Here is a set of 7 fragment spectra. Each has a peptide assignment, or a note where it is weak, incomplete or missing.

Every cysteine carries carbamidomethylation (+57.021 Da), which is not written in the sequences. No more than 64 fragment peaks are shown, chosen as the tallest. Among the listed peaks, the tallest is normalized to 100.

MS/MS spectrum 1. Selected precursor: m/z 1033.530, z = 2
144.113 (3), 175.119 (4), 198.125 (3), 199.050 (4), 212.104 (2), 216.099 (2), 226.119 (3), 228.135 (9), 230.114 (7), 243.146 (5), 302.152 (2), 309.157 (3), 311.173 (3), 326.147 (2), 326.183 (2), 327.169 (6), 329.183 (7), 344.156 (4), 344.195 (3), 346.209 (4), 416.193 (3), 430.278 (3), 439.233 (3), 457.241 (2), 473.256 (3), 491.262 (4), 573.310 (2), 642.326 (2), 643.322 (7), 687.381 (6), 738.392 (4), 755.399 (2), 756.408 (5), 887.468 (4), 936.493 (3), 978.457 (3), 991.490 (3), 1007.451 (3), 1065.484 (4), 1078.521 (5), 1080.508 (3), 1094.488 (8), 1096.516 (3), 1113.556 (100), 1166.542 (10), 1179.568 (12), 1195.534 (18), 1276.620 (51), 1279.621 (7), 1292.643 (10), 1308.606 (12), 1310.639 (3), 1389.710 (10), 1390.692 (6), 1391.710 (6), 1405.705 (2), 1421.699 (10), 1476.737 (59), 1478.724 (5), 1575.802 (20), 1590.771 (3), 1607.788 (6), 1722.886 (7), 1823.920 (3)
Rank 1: K(+43.01)ATFVSLYPEAEQEAIAR (very likely)
Monoisotopic mass: 2065.0480 Da
Fragment annotation:
144.113 3 a1
175.119 4 y1
198.125 3 ?
199.050 4 ?
212.104 2 ?
216.099 2 ?
226.119 3 b2-17
228.135 9 ?
230.114 7 ?
243.146 5 b2
302.152 2 ?
309.157 3 ?
311.173 3 ?
326.147 2 ?
326.183 2 b3-18
327.169 6 b3-17
329.183 7 ?
344.156 4 ?
344.195 3 b3
346.209 4 ?
416.193 3 ?
430.278 3 y4
439.233 3 ?
457.241 2 ?
473.256 3 b4-18
491.262 4 b4
573.310 2 b5-17
642.326 2 ?
643.322 7 ?
687.381 6 y6
738.392 4 ?
755.399 2 ?
756.408 5 ?
887.468 4 y8
936.493 3 b8-17
978.457 3 ?
991.490 3 ?
1007.451 3 ?
1065.484 4 ?
1078.521 5 ?
1080.508 3 ?
1094.488 8 ?
1096.516 3 ?
1113.556 100 y10
1166.542 10 ?
1179.568 12 ?
1195.534 18 ?
1276.620 51 y11
1279.621 7 ?
1292.643 10 ?
1308.606 12 ?
1310.639 3 ?
1389.710 10 y12
1390.692 6 ?
1391.710 6 ?
1405.705 2 ?
1421.699 10 ?
1476.737 59 y13
1478.724 5 ?
1575.802 20 y14
1590.771 3 ?
1607.788 6 ?
1722.886 7 y15
1823.920 3 y16

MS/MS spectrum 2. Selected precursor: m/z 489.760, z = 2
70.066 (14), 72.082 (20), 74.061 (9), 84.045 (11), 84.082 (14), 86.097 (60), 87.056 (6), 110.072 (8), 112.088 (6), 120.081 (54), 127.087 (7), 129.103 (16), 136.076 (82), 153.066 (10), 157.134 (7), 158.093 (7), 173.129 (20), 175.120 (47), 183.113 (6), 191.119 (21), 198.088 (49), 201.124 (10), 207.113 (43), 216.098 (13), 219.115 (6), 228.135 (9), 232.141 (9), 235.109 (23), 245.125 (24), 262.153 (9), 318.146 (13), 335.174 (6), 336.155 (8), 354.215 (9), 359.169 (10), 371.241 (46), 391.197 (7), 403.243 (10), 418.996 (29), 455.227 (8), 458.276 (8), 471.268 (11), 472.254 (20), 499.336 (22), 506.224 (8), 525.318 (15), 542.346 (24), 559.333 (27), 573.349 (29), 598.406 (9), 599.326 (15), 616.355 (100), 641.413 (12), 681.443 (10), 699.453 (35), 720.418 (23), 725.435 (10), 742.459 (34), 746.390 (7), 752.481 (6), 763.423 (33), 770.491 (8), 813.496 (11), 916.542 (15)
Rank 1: GSAFGGVK(+43.01)GR (very likely)
Monoisotopic mass: 977.5043 Da
Fragment annotation:
70.066 14 ?
72.082 20 V immonium
74.061 9 ?
84.045 11 ?
84.082 14 ?
86.097 60 ?
87.056 6 ?
110.072 8 ?
112.088 6 R-17 immonium
120.081 54 F immonium
127.087 7 ?
129.103 16 ?
136.076 82 ?
153.066 10 ?
157.134 7 ?
158.093 7 y1-17
173.129 20 ?
175.120 47 y1
183.113 6 ?
191.119 21 ?
198.088 49 b3-18
201.124 10 ?
207.113 43 ?
216.098 13 b3
219.115 6 ?
228.135 9 ?
232.141 9 y2
235.109 23 ?
245.125 24 ?
262.153 9 ?
318.146 13 ?
335.174 6 ?
336.155 8 ?
354.215 9 ?
359.169 10 ?
371.241 46 ?
391.197 7 ?
403.243 10 y3
418.996 29 ?
455.227 8 ?
458.276 8 ?
471.268 11 ?
472.254 20 ?
499.336 22 ?
506.224 8 ?
525.318 15 ?
542.346 24 ?
559.333 27 y5
573.349 29 ?
598.406 9 ?
599.326 15 y6-17
616.355 100 y6
641.413 12 ?
681.443 10 ?
699.453 35 ?
720.418 23 ?
725.435 10 ?
742.459 34 ?
746.390 7 y7-17
752.481 6 ?
763.423 33 y7
770.491 8 ?
813.496 11 ?
916.542 15 ?

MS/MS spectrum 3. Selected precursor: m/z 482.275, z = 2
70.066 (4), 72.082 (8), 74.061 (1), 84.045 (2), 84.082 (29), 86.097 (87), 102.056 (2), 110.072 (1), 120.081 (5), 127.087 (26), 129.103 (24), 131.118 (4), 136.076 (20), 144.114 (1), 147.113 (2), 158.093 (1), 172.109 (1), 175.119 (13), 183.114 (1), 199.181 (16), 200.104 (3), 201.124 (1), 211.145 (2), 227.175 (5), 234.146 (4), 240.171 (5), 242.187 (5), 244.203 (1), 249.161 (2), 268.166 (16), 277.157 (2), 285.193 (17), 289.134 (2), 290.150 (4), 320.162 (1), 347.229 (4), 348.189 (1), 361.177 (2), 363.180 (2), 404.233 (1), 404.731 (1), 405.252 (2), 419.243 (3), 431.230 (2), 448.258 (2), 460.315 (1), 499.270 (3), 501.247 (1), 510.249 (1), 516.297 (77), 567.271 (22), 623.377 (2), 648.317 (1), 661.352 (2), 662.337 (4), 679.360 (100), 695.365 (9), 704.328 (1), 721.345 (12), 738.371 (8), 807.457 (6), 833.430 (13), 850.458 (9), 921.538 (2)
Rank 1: (+43.01)-LKYPLMR (toss-up); LK(+43.01)YPLMR (toss-up)
Fragment annotation (first sequence):
70.066 4 P immonium
72.082 8 ?
74.061 1 ?
84.045 2 ?
84.082 29 K-17 immonium
86.097 87 L/I immonium
102.056 2 ?
110.072 1 ?
120.081 5 ?
127.087 26 ?
129.103 24 a1
131.118 4 ?
136.076 20 Y immonium
144.114 1 ?
147.113 2 ?
158.093 1 y1-17
172.109 1 ?
175.119 13 y1
183.114 1 ?
199.181 16 ?
200.104 3 ?
201.124 1 ?
211.145 2 internal-PL
227.175 5 ?
234.146 4 ?
240.171 5 ?
242.187 5 ?
244.203 1 ?
249.161 2 ?
268.166 16 b2-17
277.157 2 ?
285.193 17 b2
289.134 2 y2-17
290.150 4 ?
320.162 1 ?
347.229 4 ?
348.189 1 ?
361.177 2 ?
363.180 2 ?
404.233 1 y6(2+)
404.731 1 ?
405.252 2 ?
419.243 3 y3
431.230 2 b3-17
448.258 2 b3
460.315 1 ?
499.270 3 y4-17
501.247 1 ?
510.249 1 ?
516.297 77 y4
567.271 22 ?
623.377 2 ?
648.317 1 ?
661.352 2 ?
662.337 4 y5-17
679.360 100 y5
695.365 9 ?
704.328 1 ?
721.345 12 ?
738.371 8 ?
807.457 6 y6
833.430 13 ?
850.458 9 ?
921.538 2 ?

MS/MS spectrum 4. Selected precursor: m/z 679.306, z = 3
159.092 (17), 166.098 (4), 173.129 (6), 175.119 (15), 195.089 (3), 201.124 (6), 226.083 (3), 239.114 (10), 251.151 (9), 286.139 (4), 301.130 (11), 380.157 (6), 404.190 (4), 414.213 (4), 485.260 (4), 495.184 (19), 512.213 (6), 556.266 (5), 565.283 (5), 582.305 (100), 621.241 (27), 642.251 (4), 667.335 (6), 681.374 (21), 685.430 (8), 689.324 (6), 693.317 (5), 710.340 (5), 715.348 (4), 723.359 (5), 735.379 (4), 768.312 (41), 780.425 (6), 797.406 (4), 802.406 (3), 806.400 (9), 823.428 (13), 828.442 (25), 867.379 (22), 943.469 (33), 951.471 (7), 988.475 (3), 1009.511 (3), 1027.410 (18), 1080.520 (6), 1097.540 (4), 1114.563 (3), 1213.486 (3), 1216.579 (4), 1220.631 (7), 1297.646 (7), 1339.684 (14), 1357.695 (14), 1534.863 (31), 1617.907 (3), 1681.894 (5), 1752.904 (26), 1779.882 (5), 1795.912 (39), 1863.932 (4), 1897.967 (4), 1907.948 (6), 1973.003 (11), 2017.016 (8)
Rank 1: LHCAGK(+43.01)LWCVFGCGGDR (very likely)
Monoisotopic mass: 2034.8975 Da
Fragment annotation:
159.092 17 W immonium
166.098 4 ?
173.129 6 ?
175.119 15 y1
195.089 3 ?
201.124 6 ?
226.083 3 ?
239.114 10 ?
251.151 9 b2
286.139 4 ?
301.130 11 ?
380.157 6 ?
404.190 4 y4
414.213 4 ?
485.260 4 ?
495.184 19 ?
512.213 6 ?
556.266 5 ?
565.283 5 ?
582.305 100 ?
621.241 27 y6
642.251 4 ?
667.335 6 ?
681.374 21 ?
685.430 8 ?
689.324 6 ?
693.317 5 b6-17
710.340 5 b6
715.348 4 ?
723.359 5 ?
735.379 4 ?
768.312 41 y7
780.425 6 ?
797.406 4 ?
802.406 3 ?
806.400 9 b7-17
823.428 13 b7
828.442 25 ?
867.379 22 y8
943.469 33 ?
951.471 7 ?
988.475 3 ?
1009.511 3 b8
1027.410 18 y9
1080.520 6 ?
1097.540 4 ?
1114.563 3 ?
1213.486 3 y10
1216.579 4 ?
1220.631 7 ?
1297.646 7 ?
1339.684 14 ?
1357.695 14 ?
1534.863 31 ?
1617.907 3 ?
1681.894 5 ?
1752.904 26 ?
1779.882 5 ?
1795.912 39 ?
1863.932 4 ?
1897.967 4 ?
1907.948 6 ?
1973.003 11 ?
2017.016 8 ?

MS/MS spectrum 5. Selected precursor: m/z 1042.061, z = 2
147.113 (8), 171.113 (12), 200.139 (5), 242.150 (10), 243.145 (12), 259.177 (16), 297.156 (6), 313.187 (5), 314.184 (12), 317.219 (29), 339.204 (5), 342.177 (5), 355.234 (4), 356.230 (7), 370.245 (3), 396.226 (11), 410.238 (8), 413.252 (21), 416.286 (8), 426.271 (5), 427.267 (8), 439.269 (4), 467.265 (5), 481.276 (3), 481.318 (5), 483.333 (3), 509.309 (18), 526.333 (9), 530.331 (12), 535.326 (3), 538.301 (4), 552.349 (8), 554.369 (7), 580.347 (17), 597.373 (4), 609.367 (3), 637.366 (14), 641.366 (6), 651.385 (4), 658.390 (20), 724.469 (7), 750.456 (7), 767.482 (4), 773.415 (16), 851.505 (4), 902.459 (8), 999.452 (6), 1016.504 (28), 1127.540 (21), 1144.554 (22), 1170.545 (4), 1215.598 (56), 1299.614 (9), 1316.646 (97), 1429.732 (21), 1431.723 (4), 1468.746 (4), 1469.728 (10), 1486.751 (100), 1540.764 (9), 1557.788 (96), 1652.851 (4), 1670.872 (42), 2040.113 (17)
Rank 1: VAAK(+43.01)LAGLTAQNEDQNVGIK (very likely)
Monoisotopic mass: 2082.1069 Da
Fragment annotation:
147.113 8 y1
171.113 12 b2
200.139 5 ?
242.150 10 b3
243.145 12 internal-AK(+43.01)
259.177 16 ?
297.156 6 ?
313.187 5 ?
314.184 12 internal-AAK(+43.01)
317.219 29 y3
339.204 5 ?
342.177 5 internal-QNV
355.234 4 internal-LAGL
356.230 7 internal-AK(+43.01)L
370.245 3 ?
396.226 11 b4-17
410.238 8 ?
413.252 21 b4
416.286 8 y4
426.271 5 ?
427.267 8 internal-AAK(+43.01)L
439.269 4 ?
467.265 5 ?
481.276 3 ?
481.318 5 ?
483.333 3 ?
509.309 18 b5-17
526.333 9 b5
530.331 12 y5
535.326 3 ?
538.301 4 ?
552.349 8 ?
554.369 7 ?
580.347 17 b6-17
597.373 4 b6
609.367 3 ?
637.366 14 b7-17
641.366 6 y6-17
651.385 4 ?
658.390 20 y6
724.469 7 ?
750.456 7 b8-17
767.482 4 b8
773.415 16 y7
851.505 4 b9-17
902.459 8 y8
999.452 6 ?
1016.504 28 y9
1127.540 21 y10-17
1144.554 22 y10
1170.545 4 ?
1215.598 56 y11
1299.614 9 y12-17
1316.646 97 y12
1429.732 21 y13
1431.723 4 ?
1468.746 4 y14-18
1469.728 10 y14-17
1486.751 100 y14
1540.764 9 y15-17
1557.788 96 y15
1652.851 4 y16-18
1670.872 42 y16
2040.113 17 ?

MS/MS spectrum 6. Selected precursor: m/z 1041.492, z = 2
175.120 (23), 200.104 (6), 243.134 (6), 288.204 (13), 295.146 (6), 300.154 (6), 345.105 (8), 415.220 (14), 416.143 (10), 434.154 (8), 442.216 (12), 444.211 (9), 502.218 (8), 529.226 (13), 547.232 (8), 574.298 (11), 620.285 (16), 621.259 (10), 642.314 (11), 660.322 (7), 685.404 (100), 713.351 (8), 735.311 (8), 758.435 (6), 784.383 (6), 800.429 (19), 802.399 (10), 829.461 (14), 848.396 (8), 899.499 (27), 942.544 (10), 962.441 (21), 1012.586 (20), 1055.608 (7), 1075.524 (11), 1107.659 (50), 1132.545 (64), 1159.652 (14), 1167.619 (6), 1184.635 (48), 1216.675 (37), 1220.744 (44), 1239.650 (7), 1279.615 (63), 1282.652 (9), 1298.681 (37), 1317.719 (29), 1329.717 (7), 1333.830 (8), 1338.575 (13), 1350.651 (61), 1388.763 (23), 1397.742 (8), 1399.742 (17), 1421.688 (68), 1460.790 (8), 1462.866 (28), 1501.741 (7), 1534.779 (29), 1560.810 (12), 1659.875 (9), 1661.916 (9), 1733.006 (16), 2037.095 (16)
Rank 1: SGSSDLLAAFGINLDMNAER picked at isotope +1 (very likely)
Monoisotopic mass: 2079.9895 Da
Fragment annotation:
175.120 23 y1
200.104 6 ?
243.134 6 ?
288.204 13 ?
295.146 6 ?
300.154 6 ?
345.105 8 ?
415.220 14 ?
416.143 10 b5-18
434.154 8 b5
442.216 12 ?
444.211 9 ?
502.218 8 ?
529.226 13 b6-18
547.232 8 b6
574.298 11 ?
620.285 16 y5
621.259 10 ?
642.314 11 b7-18
660.322 7 b7
685.404 100 ?
713.351 8 b8-18
735.311 8 y6
758.435 6 ?
784.383 6 b9-18
800.429 19 ?
802.399 10 b9
829.461 14 ?
848.396 8 y7
899.499 27 ?
942.544 10 ?
962.441 21 y8
1012.586 20 ?
1055.608 7 ?
1075.524 11 y9
1107.659 50 ?
1132.545 64 y10
1159.652 14 ?
1167.619 6 ?
1184.635 48 ?
1216.675 37 ?
1220.744 44 ?
1239.650 7 ?
1279.615 63 y11
1282.652 9 ?
1298.681 37 ?
1317.719 29 ?
1329.717 7 ?
1333.830 8 ?
1338.575 13 ?
1350.651 61 y12
1388.763 23 ?
1397.742 8 ?
1399.742 17 ?
1421.688 68 y13
1460.790 8 ?
1462.866 28 ?
1501.741 7 ?
1534.779 29 y14
1560.810 12 ?
1659.875 9 ?
1661.916 9 ?
1733.006 16 ?
2037.095 16 ?

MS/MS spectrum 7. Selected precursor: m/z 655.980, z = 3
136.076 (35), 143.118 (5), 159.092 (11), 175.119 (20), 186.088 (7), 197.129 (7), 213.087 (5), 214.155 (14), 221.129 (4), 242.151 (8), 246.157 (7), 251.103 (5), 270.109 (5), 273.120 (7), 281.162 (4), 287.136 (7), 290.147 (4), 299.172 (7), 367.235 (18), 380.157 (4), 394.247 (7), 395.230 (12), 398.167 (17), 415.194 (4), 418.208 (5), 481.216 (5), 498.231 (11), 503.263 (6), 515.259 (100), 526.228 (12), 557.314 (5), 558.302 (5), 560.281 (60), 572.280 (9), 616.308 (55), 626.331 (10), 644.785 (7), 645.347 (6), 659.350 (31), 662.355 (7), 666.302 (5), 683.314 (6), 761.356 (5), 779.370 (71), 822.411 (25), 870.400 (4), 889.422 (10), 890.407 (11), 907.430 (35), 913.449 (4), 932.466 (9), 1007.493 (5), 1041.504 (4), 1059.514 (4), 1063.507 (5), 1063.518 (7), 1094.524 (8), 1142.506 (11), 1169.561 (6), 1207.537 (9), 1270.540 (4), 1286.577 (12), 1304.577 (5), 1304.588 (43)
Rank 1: QIGIYSPN(+0.98)GQQYTPQDR (very likely)
Monoisotopic mass: 1964.9228 Da
Fragment annotation:
136.076 35 Y immonium
143.118 5 ?
159.092 11 ?
175.119 20 y1
186.088 7 internal-GQ
197.129 7 ?
213.087 5 internal-PN(+0.98)
214.155 14 a2
221.129 4 ?
242.151 8 b2
246.157 7 ?
251.103 5 internal-YS
270.109 5 internal-PN(+0.98)G
273.120 7 y2-17
281.162 4 b3-18
287.136 7 ?
290.147 4 y2
299.172 7 b3
367.235 18 ?
380.157 4 ?
394.247 7 b4-18
395.230 12 b4-17
398.167 17 internal-PN(+0.98)GQ
415.194 4 ?
418.208 5 y3
481.216 5 ?
498.231 11 y4-17
503.263 6 ?
515.259 100 y4
526.228 12 internal-PN(+0.98)GQQ
557.314 5 b5-18
558.302 5 ?
560.281 60 ?
572.280 9 ?
616.308 55 y5
626.331 10 ?
644.785 7 ?
645.347 6 ?
659.350 31 ?
662.355 7 b6
666.302 5 ?
683.314 6 ?
761.356 5 y6-18
779.370 71 y6
822.411 25 ?
870.400 4 ?
889.422 10 y7-18
890.407 11 y7-17
907.430 35 y7
913.449 4 b9-18
932.466 9 ?
1007.493 5 ?
1041.504 4 b10-18
1059.514 4 b10
1063.507 5 ?
1063.518 7 ?
1094.524 8 ?
1142.506 11 ?
1169.561 6 b11-18
1207.537 9 y10
1270.540 4 ?
1286.577 12 y11-18
1304.577 5 ?
1304.588 43 y11

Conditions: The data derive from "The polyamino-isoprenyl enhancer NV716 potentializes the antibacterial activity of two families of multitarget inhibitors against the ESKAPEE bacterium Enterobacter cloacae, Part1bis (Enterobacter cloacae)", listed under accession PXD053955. Sample origin: Enterobacter cloacae. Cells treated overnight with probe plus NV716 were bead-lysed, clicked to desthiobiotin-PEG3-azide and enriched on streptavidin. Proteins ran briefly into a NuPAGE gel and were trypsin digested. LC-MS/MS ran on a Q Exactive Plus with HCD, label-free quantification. Digestion enzyme: trypsin. The measurements were made on Q Exactive Plus. Fragment m/z values are singly charged equivalents where a charge could be assigned, and as recorded otherwise.